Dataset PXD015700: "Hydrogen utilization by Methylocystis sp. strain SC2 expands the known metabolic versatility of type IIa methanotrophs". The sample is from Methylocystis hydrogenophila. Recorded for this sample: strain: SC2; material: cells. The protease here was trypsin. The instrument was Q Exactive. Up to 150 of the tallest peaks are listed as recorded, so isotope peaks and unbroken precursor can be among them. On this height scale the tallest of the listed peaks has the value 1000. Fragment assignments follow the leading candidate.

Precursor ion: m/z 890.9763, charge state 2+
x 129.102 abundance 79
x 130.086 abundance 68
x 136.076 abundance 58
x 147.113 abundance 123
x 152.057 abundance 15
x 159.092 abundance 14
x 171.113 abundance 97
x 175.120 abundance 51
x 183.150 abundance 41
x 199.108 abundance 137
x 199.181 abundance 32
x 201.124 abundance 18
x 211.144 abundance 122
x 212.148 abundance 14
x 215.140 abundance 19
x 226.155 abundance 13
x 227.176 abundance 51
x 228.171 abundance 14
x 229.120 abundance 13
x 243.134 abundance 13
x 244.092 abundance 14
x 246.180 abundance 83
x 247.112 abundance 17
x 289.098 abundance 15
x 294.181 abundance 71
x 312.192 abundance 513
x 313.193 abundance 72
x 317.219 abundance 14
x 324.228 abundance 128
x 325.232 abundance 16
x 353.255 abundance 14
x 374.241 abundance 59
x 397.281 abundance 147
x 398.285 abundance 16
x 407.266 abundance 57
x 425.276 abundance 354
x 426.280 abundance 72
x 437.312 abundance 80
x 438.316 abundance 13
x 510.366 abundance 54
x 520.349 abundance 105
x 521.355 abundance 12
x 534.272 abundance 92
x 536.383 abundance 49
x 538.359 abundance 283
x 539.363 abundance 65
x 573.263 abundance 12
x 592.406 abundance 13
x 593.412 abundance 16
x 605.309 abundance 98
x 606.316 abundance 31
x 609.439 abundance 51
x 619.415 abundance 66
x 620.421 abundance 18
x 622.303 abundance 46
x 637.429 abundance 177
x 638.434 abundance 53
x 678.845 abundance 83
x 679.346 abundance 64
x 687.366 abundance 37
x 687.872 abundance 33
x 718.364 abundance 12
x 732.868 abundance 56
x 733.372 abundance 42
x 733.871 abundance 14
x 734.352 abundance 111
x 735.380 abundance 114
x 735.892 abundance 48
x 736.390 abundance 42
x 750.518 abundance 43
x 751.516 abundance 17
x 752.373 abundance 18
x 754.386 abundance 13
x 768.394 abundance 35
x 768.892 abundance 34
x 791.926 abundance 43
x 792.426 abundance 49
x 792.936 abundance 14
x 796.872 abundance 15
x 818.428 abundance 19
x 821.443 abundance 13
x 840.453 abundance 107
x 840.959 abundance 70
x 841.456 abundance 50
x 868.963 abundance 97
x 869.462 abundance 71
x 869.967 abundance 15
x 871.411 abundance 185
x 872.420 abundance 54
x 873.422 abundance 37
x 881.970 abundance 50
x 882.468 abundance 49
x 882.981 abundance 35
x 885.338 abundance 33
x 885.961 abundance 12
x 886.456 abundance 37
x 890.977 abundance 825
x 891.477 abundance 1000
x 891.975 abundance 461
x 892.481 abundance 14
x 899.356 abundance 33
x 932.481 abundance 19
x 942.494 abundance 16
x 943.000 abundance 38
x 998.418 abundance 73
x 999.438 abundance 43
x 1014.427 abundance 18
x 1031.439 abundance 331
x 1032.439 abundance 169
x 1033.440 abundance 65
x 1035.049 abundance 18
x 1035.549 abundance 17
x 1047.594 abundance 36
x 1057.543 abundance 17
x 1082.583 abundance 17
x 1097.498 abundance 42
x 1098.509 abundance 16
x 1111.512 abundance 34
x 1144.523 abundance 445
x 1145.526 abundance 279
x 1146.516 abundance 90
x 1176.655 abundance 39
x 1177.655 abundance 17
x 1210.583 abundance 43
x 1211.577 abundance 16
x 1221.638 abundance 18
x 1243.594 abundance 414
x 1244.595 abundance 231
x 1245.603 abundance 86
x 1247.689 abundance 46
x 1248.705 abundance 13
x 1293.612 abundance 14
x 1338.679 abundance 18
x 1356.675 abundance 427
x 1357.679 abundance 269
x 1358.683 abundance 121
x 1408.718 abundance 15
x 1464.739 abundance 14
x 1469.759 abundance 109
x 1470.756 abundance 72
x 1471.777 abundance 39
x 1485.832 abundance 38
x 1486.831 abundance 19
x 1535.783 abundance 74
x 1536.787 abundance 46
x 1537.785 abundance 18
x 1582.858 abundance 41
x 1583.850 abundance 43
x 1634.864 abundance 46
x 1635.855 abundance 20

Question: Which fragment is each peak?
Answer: 147.11 [y1 +K]; 246.18 [y2 +V]; 317.22 [y3 +A]; 374.24 [y4 +G]; 534.27 [y5 +C[Carbamidomethyl]]; 605.31 [y6 +A]; 734.35 [y7 +E]; 871.41 [y8 +H]; 1031.44 [y9 +C[Carbamidomethyl]]; 1144.52 [y10 +L]; 1243.59 [y11 +V]; 622.30 [y11 2+]; 1356.68 [y12 +L]; 678.85 [y12 2+]; 1469.76 [y13 +I]; 735.38 [y13 2+]; 1582.86 [y14 +L]; 791.93 [y14 2+]; 840.45 [y15 2+ +P]; 199.11 [b2 +TP]; 312.19 [b3 +L]; 425.28 [b4 +I]; 538.36 [b5 +L]; 637.43 [b6 +V]; 750.52 [b7 +L]; 1047.59 [b9 +C[Carbamidomethyl]H]; 1176.66 [b10 +E]; 1247.69 [b11 +A]; 1464.74 [b13 +C[Carbamidomethyl]G]; 732.87 [b13 2+]; 1535.78 [b14 +A]; 768.39 [b14 2+]; 1634.86 [b15 +V]; 129.10 [y1-H2O]; 130.09 [y1-NH3]; 228.17 [y2-H2O]; 1014.43 [y9-NH3]; 1338.68 [y12-H2O]; 294.18 [b3-H2O]; 407.27 [b4-H2O]; 520.35 [b5-H2O]; 619.42 [b6-H2O]; 171.11 [a2]; 397.28 [a4]; 510.37 [a5]; 609.44 [a6]; 881.97 [precursor-H2O 2+]; 890.98 [precursor 2+]; 183.15 [int. PL-CO]; 199.18 [int. LI-CO]; 211.14 [int. PL]; 227.18 [int. LI]; 289.10 [int. AC[Carbamidomethyl]G]; 324.23 [int. PLI]; 437.31 [int. PLIL]; 536.38 [int. PLILV]; 212.15 [int. PL isotope]; 313.19 [b3 isotope]; 325.23 [int. PLI isotope]; 398.29 [a4 isotope]; 426.28 [b4 isotope]; 438.32 [int. PLIL isotope]; 521.36 [b5-H2O isotope]; 539.36 [b5 isotope]; 606.32 [y6 isotope]; 620.42 [b6-H2O isotope]; 638.43 [b6 isotope]; 679.35 [y12 2+ isotope]; 733.37 [b13 2+ isotope]; 733.87 [b13 2+ 2nd isotope]; 751.52 [b7 isotope]; 768.89 [b14 2+ isotope]; 792.43 [y14 2+ isotope]; 840.96 [y15 2+ isotope]; 841.46 [y15 2+ 2nd isotope]; 872.42 [y8 isotope]; 873.42 [y8 2nd isotope]; 882.47 [precursor-H2O 2+ isotope]; 891.48 [precursor 2+ isotope]; 891.98 [precursor 2+ 2nd isotope]; 892.48 [precursor 2+ 3rd isotope]; 1032.44 [y9 isotope]; 1033.44 [y9 2nd isotope]; 1145.53 [y10 isotope]; 1177.66 [b10 isotope]; 1244.60 [y11 isotope]; 1245.60 [y11 2nd isotope]; 1357.68 [y12 isotope]; 1358.68 [y12 2nd isotope]; 1470.76 [y13 isotope]; 1536.79 [b14 isotope]; 1537.79 [b14 2nd isotope]; 1583.85 [y14 isotope]; 1635.86 [b15 isotope]

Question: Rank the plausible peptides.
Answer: TPLILVLC[Carbamidomethyl]HEAC[Carbamidomethyl]GAVK
Confidence: 99%

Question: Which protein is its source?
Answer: carbonic anhydrase (F7D13_13630, A0ABX6ENJ8, Methylocystis rosea), residues 153 to 168; the same sequence is also encoded elsewhere (other genes: 1).

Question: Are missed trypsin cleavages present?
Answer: Missed cleavages: none.

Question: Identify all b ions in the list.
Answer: b2, b3, b4, b5, b6, b7, b9, b10, b11, b13, b14 and b15.